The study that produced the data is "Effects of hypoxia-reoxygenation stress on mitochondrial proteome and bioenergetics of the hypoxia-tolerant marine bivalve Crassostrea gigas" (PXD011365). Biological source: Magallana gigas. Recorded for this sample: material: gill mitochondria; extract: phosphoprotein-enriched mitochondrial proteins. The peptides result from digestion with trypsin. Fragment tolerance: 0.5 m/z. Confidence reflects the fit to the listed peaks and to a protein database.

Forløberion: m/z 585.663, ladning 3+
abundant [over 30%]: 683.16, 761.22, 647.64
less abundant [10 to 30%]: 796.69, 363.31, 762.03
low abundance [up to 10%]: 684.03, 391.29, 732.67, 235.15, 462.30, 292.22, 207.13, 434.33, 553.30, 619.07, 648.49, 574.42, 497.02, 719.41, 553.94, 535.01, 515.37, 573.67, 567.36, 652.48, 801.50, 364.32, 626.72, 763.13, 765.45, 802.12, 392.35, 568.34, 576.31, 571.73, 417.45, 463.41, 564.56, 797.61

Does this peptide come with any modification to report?
No, none to report.

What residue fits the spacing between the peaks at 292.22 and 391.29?
Subtraction gives 99.07, which matches the residue mass of valine (V) (99.07).

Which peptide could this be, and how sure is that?
YAGVAGMINILHGLGLR (0.99)

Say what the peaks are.
y9++ at 497.02 | y10++ at 553.30 | y11++ at 619.07 | y12++ at 647.64 | y13++ at 683.16 | y14++ at 732.67 | y15++ at 761.22 | y16++ at 796.69 | b2 at 235.15 | b3 at 292.22 | b4 at 391.29 | b5 at 462.30 | a2 at 207.13 | a4 at 363.31 | a5 at 434.33 | b4 isotope at 392.35 | b5 isotope at 463.41

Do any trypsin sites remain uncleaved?
It has none.

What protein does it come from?
Saccharopine dehydrogenase (NAD(+), L-glutamate-forming) (A0A8W8LL21), residues 199 to 215.